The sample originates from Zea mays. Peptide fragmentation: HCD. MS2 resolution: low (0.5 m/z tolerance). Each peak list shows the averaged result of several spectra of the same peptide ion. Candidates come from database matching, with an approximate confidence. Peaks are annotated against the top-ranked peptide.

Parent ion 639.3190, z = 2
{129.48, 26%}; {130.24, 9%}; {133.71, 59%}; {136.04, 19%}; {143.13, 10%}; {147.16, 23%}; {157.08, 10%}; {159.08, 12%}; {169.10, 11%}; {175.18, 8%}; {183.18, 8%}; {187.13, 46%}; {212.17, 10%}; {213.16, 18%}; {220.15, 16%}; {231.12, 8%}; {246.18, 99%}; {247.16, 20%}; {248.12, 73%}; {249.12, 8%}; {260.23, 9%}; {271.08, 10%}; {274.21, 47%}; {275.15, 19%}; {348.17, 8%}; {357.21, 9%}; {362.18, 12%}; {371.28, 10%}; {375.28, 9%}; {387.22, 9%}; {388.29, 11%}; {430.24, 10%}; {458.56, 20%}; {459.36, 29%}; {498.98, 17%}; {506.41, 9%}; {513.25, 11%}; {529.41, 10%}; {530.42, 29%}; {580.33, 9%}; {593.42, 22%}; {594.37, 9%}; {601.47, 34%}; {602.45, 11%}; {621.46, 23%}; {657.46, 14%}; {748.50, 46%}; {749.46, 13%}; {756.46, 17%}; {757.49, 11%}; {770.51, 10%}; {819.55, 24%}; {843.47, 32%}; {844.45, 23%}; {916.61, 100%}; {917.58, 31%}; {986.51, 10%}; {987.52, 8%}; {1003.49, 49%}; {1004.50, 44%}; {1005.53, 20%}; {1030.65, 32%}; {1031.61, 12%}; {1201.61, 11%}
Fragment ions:
147.16 → y1
260.23 → y2
388.29 → y3
459.36 → y4
530.42 → y5
601.47 → y6
748.50 → y7
819.55 → y8
916.61 → y9
1030.65 → y10
248.12 → b2
362.18 → b3
371.28 → y3-NH3
513.25 → b5-NH3
220.15 → a2
602.45 → y6 isotope
749.46 → y7 isotope
917.58 → y9 isotope
1031.61 → y10 isotope
Likeliest peptide: SC(+57.02)NPAFAAAQLK (near certain)
PTMs: carbamidomethylation on C2
Molecular formula: C55H88N16O17S
Explained intensity: 38%